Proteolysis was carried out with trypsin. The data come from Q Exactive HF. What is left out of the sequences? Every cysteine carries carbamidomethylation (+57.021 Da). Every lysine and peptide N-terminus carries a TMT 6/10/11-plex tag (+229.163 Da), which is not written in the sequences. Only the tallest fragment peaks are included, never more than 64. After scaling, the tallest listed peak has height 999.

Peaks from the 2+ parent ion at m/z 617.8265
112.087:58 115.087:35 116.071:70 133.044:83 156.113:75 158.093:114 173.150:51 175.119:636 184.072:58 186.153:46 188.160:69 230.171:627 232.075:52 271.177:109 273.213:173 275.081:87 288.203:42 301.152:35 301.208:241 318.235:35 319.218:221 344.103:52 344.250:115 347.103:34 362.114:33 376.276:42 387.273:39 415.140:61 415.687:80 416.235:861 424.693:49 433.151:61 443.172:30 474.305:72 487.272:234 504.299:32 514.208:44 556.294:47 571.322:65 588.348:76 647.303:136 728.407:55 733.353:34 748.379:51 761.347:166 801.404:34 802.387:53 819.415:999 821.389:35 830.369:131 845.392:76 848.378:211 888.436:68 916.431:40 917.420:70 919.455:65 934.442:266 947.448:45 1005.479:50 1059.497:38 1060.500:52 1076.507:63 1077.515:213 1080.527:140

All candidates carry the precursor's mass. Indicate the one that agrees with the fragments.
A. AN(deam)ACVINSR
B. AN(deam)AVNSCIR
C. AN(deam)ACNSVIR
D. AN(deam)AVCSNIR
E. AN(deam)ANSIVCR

Choose C, AN(deam)ACNSVIR. For the b and y ions, the match counts are 9 for A, 9 for B, 15 for C, 9 for D and 7 for E.

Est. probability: 99%
Peak identities:
mz,ion
175.119,y1
288.203,y2
387.273,y3
474.305,y4
588.348,y5
748.379,y6
819.415,y7
934.442,y8
301.208,b1
416.235,b2
487.272,b3
647.303,b4
761.347,b5
848.378,b6
947.448,b7
158.093,y1-NH3
271.177,y2-NH3
571.322,y5-NH3
801.404,y7-H2O
802.387,y7-NH3
916.431,y8-H2O
917.420,y8-NH3
830.369,b6-H2O
273.213,a1
733.353,a5
919.455,a7
232.075,int(AC)
275.081,int(CN)
301.152,int(NSV)
344.103,int(CNS-H2O)
347.103,int(N(deam)AC)
362.114,int(CNS)
433.151,int(ACNS)
112.087,imm(R-NH3)
133.044,imm(C(cam))
230.171,intact tag